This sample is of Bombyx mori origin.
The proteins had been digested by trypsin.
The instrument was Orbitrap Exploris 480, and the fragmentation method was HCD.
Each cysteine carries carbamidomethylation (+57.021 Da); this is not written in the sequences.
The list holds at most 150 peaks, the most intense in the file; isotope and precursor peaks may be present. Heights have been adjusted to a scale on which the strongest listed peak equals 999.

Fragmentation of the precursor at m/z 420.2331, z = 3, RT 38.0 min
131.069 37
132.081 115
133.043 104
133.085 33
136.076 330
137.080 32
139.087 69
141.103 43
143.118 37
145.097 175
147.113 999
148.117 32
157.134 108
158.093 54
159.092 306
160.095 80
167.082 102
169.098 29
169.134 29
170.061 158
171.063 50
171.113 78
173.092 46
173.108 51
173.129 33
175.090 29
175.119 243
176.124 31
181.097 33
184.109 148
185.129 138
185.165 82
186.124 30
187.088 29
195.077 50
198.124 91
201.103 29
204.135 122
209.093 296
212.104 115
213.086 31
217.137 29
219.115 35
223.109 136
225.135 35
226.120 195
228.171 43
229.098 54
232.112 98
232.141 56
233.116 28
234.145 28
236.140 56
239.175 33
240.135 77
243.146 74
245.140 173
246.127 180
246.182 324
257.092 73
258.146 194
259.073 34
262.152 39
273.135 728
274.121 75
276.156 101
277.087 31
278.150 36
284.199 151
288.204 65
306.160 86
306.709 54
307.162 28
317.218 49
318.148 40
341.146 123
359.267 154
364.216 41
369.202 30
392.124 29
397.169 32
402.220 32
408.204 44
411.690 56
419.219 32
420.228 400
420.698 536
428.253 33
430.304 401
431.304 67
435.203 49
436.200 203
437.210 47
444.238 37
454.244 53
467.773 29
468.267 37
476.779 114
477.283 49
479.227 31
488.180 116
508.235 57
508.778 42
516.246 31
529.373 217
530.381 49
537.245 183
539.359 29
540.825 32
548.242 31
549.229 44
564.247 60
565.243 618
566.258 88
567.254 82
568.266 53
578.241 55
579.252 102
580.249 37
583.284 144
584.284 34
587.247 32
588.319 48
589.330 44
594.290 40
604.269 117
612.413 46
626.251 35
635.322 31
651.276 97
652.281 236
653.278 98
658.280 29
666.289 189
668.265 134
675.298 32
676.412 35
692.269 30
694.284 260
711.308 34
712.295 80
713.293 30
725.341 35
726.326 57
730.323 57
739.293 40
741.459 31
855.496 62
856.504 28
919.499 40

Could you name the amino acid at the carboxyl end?
The residue is lysine (K).

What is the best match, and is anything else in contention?
* NKPNEM(ox)VALVK	confident

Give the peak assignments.
147.113: y1; 430.304: y4; 246.182: y2; 529.373: y5; 226.120: b2-NH3; 359.267: y3; 284.199: internal VAL; 583.284: b5; 341.146: internal PNE; 488.180: internal PNEM(ox); 476.779: y9-CH4SO(2+); 566.258: b5-NH3; 243.146: b2; 431.304: y4 13C; 855.496: y8-CH4SO; 730.323: b6; 454.244: b4; 530.381: y5 13C; 477.283: y9-CH4SO(2+) 13C; 612.413: y6-CH4SO; 228.171: y2-H2O; 508.778: y9(2+); 919.499: y8; 318.148: internal M(ox)VA; 676.412: y6; 225.135: b2-H2O; 584.284: b5 13C; 148.117: y1 13C; 856.504: y8-CH4SO 13C

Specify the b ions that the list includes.
b2, b4, b5 and b6.

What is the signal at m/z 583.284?
m/z 583.284 is identified as b5, representing the first 5 residues (NKPNE), charge 1+.